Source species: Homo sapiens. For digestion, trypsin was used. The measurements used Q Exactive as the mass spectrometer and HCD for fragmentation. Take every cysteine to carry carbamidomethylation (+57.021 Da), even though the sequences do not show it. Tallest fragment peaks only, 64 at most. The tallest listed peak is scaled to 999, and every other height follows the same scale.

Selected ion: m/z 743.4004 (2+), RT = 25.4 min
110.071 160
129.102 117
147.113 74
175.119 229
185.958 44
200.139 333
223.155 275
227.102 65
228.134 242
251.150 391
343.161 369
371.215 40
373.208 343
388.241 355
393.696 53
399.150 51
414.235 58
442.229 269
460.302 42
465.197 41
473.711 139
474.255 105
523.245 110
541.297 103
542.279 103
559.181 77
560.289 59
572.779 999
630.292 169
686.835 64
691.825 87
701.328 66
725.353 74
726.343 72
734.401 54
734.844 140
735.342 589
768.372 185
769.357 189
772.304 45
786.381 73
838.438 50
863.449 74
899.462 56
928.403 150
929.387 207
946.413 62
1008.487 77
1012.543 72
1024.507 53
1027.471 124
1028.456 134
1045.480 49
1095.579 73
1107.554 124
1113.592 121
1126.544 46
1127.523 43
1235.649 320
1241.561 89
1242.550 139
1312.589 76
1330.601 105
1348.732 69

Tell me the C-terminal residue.
K, lysine.

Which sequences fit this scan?
HLKVEEYITPEK (confidence 99%)

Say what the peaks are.
ion	m/z
y(1)	147.113
y(3)	373.208
y(4)	474.255
y(8)	1008.487
y(9)	1107.554
y(10)	1235.649
y(11)	1348.732
b(2)	251.150
b(7)	899.462
b(8)	1012.543
b(9)	1113.592
y(1)-18	129.102
b(4)-18	460.302
b(9)-18	1095.579
a(2)	223.155
p-18^2+	734.401
imm(H)	110.071

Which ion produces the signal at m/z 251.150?
m/z 251.150 is due to b(2), that is, the first 2 residues (HL), charge 1+.

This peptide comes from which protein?
Lipoyl synthase, mitochondrial (LIAS, O43766), residues 316 to 327.

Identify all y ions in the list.
y1, y3, y4, y8, y9, y10 and y11.

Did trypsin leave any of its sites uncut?
1, located after K3.